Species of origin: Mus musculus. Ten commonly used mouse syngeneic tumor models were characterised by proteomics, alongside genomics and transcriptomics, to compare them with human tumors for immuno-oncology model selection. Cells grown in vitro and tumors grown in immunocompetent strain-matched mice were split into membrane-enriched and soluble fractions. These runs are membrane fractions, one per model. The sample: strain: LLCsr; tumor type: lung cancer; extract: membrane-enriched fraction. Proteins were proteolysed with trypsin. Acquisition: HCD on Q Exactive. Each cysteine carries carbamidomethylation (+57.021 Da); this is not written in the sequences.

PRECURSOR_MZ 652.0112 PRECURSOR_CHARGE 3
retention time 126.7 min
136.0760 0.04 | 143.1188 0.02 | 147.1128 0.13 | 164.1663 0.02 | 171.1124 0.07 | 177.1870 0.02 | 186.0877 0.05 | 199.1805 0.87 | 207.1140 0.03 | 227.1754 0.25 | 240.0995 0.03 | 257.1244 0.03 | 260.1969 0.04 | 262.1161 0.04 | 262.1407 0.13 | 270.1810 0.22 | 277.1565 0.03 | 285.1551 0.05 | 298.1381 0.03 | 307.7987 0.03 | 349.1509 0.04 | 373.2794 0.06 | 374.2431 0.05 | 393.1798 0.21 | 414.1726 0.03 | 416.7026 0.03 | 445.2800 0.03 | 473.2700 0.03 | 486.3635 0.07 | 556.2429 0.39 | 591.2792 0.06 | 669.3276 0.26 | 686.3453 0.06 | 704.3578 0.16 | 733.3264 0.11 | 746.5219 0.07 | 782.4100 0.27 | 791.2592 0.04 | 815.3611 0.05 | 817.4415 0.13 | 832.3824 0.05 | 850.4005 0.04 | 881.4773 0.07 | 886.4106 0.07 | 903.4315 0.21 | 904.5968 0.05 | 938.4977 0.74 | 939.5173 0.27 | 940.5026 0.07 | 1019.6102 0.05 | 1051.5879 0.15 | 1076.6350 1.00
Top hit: VANAQSFNAIGVLIYMDK
Reliability: 99%
Mods: none
Molecular formula: C88H140N22O26S
Explained intensity: 62%
Backbone bonds with an ion: 11 of 17
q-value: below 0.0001
From protein: Transferrin receptor protein 1 (Tfrc, Q62351)
Position in protein: 270-287
Organism: Mus musculus
Peak annotations:
136.0760	Imm-Y
143.1188	a2
147.1128	y1
171.1124	b2
186.0877	int AN
199.1805	int LI-CO
227.1754	int LI
257.1244	int ANA
262.1161	int FN
262.1407	y2
270.1810	int IGV
277.1565	int IY
285.1551	b3
349.1509	int SFN
393.1798	y3
556.2429	y4
669.3276	y5
782.4100	y6
815.3611	b8-NH3
881.4773	y7
886.4106	b9-NH3
903.4315	b9
938.4977	y8
1051.5879	y9